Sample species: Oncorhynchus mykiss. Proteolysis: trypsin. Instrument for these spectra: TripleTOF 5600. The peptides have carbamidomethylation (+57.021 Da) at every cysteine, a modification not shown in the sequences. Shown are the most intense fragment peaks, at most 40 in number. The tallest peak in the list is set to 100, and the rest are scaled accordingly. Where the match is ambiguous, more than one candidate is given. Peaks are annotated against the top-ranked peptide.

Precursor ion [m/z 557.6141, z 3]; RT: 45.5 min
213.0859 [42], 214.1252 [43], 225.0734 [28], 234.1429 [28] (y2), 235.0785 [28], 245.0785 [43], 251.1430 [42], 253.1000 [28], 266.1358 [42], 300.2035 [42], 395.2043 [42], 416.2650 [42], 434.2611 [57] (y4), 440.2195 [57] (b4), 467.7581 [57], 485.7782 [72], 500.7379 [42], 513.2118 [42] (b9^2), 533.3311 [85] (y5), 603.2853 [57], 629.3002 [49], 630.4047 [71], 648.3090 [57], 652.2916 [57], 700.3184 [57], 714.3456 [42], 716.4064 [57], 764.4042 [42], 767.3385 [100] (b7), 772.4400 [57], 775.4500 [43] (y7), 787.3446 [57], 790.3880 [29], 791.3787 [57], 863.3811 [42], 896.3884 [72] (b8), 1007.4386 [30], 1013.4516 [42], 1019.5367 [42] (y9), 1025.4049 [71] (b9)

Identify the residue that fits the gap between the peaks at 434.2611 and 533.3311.
With a residue mass of 99.0684, valine (V) matches the gap of 99.0700.

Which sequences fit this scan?
RGPEPDDEELVSLSK [near certain, 99%]

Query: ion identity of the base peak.
m/z 767.3385 is labelled b7, which refers to the first 7 residues (RGPEPDD), charge 1+.